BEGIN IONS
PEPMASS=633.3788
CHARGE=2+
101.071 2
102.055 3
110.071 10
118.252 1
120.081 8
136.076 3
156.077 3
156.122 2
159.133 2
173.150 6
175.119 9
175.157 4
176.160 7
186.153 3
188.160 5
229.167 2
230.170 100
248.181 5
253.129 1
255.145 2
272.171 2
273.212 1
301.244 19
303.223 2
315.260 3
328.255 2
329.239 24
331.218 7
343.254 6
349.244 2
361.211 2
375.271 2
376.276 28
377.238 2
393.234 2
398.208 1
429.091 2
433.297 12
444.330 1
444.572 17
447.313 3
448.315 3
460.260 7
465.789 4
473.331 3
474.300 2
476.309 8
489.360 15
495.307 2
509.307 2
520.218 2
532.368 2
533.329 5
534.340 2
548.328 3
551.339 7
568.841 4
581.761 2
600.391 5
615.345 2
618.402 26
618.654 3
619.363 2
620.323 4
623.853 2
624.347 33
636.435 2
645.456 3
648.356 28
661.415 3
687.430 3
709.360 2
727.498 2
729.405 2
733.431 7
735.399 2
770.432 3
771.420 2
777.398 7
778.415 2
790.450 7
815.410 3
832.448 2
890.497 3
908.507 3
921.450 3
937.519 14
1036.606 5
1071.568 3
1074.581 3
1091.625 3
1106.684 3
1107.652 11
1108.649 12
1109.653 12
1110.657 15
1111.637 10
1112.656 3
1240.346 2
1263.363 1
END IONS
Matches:
1. [+229.1629]-VFGN[+0.9840]EIK[+229.1629]: firm
Mods: a TMT 6/10/11-plex tag on the N-terminus, deamidation on N4 and a TMT 6/10/11-plex tag on K7 | Elemental formula: C53[13C]8H98N10[15N]2O16 | Theoretical neutral mass: 1264.7433 Da | Intensity explained: 48% | Cleavages seen: 6 of 6 | Residues the ladder does not order: none
Interpreted peaks:
cleaved tag: 230.170
b4: 648.356
y1: 376.276
y3: 618.402
b1: 329.239
a1: 301.244
y2: 489.360
y6: 937.519
immonium F: 120.081
b2: 476.309
y4: 733.431
y5: 790.450
b5: 777.398
y6-18^2+: 460.260
y3-18: 600.391
b3: 533.329
a2: 448.315
immonium E: 102.055

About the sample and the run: The biological source of the sample is Rattus norvegicus. Proteins were subjected to digestion with trypsin. MS used: LTQ Orbitrap Elite.